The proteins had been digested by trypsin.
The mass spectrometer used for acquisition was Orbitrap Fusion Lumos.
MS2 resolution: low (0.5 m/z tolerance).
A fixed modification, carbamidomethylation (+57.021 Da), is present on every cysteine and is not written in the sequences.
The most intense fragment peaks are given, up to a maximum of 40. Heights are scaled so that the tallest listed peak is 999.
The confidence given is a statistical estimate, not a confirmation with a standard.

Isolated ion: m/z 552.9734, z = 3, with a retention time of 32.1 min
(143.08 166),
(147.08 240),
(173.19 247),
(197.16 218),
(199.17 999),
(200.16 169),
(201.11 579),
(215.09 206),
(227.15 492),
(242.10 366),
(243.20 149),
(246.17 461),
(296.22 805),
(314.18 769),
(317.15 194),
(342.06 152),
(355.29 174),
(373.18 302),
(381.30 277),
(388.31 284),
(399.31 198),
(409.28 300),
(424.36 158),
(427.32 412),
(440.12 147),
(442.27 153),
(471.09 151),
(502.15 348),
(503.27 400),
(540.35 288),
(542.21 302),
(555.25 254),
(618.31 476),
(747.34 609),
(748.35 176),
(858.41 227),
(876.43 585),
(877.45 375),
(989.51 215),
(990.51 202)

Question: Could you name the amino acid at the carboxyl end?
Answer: Lysine, i.e. K.

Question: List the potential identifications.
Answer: LISLLQLEEDDAAVK 99%

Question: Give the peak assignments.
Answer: 147.08 (y1); 246.17 (y2); 317.15 (y3); 388.31 (y4); 503.27 (y5); 618.31 (y6); 747.34 (y7); 876.43 (y8); 989.51 (y9); 227.15 (b2); 314.18 (b3); 427.32 (b4); 540.35 (b5); 858.41 (y8-H2O); 296.22 (b3-H2O); 409.28 (b4-H2O); 199.17 (a2); 399.31 (a4); 748.35 (y7+i); 877.45 (y8+i)

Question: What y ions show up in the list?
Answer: y1, y2, y3, y4, y5, y6, y7, y8 and y9.

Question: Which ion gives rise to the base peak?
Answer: m/z 199.17 corresponds to a2, i.e. the first 2 residues (LI), charge 1+, minus CO.

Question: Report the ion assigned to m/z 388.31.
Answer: What appears at m/z 388.31 is y4, namely the last 4 residues (AAVK), charge 1+.

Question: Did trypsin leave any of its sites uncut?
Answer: No, none.